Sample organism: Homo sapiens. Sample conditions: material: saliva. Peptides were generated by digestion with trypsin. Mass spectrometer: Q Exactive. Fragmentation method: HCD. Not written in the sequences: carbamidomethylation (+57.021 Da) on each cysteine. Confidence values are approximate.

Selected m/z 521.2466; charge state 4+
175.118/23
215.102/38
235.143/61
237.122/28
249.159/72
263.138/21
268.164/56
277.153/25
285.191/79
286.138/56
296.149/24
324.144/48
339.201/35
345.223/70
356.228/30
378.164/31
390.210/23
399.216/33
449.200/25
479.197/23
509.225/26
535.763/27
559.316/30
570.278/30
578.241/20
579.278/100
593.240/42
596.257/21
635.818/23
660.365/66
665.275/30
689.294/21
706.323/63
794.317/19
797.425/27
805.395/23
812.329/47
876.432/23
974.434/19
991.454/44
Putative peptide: HWGGASSEISGSEHTVDGIR
Match probability: 99%
Error: +0.5 ppm
Share of listed intensity explained: 52%
Backbone bonds with an ion: 11 of 19
Organism: Homo sapiens
Specificity: one end was not made by the enzyme
Stretches of unproven order: H1-W2, G3-A5, S7-E8, G11-E13, V16-D17, G18-I19
Annotated peaks:
y1 +R	175.12
y3 +GI	345.22
y5 +VD	559.32
y6 +T	660.37
y7 +H	797.43
y7^2	399.22
y10^2 +GSE	535.76
y11^2 +S	579.28
y12^2 +I	635.82
b2 +HW	324.14
b5 +GGA	509.23
b6 +S	596.26
b8 +SE	812.33
y7-H2O^2	390.21
y11-H2O^2	570.28
b6-H2O	578.24
b7-H2O	665.28
b8-H2O	794.32
a2	296.15
int VD	215.10
int DGI	286.14